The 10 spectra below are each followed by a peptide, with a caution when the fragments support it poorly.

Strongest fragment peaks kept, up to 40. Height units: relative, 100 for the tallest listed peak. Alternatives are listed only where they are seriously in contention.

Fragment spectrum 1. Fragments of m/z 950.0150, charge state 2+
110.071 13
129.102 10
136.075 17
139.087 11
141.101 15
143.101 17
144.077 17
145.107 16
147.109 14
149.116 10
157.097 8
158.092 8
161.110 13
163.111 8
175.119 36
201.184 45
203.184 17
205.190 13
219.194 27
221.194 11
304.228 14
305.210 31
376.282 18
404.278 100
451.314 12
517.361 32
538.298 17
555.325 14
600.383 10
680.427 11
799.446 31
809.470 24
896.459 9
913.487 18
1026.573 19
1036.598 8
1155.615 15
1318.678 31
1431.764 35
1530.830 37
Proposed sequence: (+304.21)-VIYEINPFPSLM(+15.99)R
Assignment confidence: 0.80
Fragment matches:
- y1, 175.119
- b1, 404.278
- b2, 517.361
- b3, 680.427
- b4, 809.470
- b6, 1036.598
- y1-NH3, 158.092
- y5-CH4SO, 555.325
- y7-CH4SO, 799.446
- y8-CH4SO, 913.487
- y9-CH4SO, 1026.573
- y10-CH4SO, 1155.615
- y11-CH4SO, 1318.678
- y12-CH4SO, 1431.764
- a1, 376.282
- Y immonium, 136.075
- whole tag, 305.210

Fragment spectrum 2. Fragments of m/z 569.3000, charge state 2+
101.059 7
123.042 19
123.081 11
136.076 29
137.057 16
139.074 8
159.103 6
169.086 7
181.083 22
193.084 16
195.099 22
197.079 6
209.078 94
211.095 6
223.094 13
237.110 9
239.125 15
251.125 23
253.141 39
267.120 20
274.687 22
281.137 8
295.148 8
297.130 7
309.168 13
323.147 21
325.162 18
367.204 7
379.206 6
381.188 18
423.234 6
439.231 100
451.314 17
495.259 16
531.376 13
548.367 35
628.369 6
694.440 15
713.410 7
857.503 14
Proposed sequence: unknown

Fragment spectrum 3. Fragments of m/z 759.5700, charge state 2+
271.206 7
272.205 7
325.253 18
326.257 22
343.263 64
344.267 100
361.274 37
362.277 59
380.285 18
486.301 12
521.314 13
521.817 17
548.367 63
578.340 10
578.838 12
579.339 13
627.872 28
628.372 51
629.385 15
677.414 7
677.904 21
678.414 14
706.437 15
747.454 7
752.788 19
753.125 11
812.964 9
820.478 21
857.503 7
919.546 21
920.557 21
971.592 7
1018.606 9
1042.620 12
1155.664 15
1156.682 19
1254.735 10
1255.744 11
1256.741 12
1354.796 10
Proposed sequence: no confident match

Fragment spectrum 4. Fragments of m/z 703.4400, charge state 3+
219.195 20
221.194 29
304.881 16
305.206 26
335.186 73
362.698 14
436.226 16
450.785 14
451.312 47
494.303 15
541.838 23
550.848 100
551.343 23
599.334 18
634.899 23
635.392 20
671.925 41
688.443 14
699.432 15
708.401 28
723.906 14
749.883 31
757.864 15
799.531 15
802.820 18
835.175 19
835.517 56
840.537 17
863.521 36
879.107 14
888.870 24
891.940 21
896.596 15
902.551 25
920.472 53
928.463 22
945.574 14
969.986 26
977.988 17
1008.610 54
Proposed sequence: (+304.21)-K(+304.21)YSLPAPVIGSLVR
Assignment confidence: 0.35
Fragment matches:
- y8, 840.537
- y10, 1008.610
- b2(2+), 450.785
- b3(2+), 494.303
- b4(2+), 550.848
- b6(2+), 634.899
- b4-H2O(2+), 541.838

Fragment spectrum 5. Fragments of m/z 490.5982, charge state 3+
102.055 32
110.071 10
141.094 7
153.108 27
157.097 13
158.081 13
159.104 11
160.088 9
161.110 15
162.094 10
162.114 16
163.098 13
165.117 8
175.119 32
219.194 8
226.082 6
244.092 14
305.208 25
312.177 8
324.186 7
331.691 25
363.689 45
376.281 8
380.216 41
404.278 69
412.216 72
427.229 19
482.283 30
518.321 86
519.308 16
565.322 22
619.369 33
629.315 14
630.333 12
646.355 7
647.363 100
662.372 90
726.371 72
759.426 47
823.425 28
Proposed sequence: no confident match

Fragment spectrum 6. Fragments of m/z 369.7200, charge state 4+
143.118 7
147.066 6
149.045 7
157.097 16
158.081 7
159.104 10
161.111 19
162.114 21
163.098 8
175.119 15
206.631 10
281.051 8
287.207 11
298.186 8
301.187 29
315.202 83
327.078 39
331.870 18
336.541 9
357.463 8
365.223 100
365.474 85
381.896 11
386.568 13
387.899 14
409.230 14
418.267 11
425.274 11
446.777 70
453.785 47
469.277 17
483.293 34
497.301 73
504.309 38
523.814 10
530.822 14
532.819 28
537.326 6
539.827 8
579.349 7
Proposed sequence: none found

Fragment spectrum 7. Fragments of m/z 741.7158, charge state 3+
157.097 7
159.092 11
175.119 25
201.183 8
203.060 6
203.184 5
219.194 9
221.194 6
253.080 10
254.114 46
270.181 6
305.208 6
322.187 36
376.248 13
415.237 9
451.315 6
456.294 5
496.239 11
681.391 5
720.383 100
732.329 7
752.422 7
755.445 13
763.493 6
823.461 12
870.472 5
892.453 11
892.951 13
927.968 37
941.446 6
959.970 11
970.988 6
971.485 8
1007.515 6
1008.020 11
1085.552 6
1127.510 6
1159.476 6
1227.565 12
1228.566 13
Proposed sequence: (+304.21)-ASAFASWMYERYPALR
Assignment confidence: 0.70
Other contenders: (+304.21)-ASAFAAWM(+15.99)YERYPALR (0.10)
Fragment matches, taking the likeliest candidate:
- y1, 175.119
- y4, 456.294
- b1, 376.248
- b4, 681.391
- b5, 752.422
- b7-H2O, 1007.515
- b14-NH3(2+), 959.970
- W immonium, 159.092

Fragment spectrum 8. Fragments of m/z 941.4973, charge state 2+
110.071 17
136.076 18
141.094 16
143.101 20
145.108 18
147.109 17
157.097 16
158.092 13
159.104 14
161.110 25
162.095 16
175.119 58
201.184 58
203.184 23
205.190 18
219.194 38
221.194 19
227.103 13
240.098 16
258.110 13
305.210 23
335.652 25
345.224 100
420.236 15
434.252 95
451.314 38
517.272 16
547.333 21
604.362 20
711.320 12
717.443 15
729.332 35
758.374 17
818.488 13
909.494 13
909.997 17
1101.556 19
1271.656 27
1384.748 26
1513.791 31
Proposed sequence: (+304.21)-EIGLTLEQSM(+15.99)DGLR
Assignment confidence: 0.90
Fragment matches:
- y1, 175.119
- y3, 345.224
- b1, 434.252
- b2, 547.333
- b3, 604.362
- b4, 717.443
- b5, 818.488
- y1-NH3, 158.092
- y7-CH4SO, 758.374
- y10-CH4SO, 1101.556
- y12-CH4SO, 1271.656
- y13-CH4SO, 1384.748
- precursor-CH4SO(2+), 909.494
- whole tag, 305.210
- precursor-CH4SO(2+) isotope, 909.997

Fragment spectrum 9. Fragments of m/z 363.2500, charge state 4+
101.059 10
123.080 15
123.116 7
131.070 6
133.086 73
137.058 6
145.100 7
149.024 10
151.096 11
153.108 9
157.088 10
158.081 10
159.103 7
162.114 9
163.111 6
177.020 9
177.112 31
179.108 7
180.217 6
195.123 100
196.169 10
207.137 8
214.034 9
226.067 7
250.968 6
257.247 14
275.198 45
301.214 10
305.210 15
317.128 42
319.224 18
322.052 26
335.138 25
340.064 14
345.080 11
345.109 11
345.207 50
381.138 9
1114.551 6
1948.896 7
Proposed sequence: no reliable match

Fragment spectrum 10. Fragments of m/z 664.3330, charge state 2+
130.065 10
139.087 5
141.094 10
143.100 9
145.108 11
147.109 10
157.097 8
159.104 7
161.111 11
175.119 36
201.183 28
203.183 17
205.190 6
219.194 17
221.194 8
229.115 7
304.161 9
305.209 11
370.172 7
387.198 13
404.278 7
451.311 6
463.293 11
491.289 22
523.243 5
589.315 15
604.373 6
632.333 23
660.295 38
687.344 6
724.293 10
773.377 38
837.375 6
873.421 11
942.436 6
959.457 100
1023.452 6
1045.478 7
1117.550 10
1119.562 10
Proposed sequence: (+304.21)-WIGSEM(+15.99)ER
Assignment confidence: 0.65
Fragment matches:
- y1, 175.119
- y2, 304.161
- y6, 724.293
- y7, 837.375
- b1, 491.289
- b2, 604.373
- y3-CH4SO, 387.198
- y6-CH4SO, 660.295
- y7-CH4SO, 773.377
- a1, 463.293
- precursor-CH4SO(2+), 632.333

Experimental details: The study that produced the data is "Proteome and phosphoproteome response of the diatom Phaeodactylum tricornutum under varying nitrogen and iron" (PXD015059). Species sampled: Phaeodactylum tricornutum. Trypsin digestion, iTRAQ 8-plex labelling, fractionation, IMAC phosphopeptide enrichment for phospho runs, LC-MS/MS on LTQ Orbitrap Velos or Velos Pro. The protease here was trypsin. MS/MS acquired on LTQ Orbitrap Velos.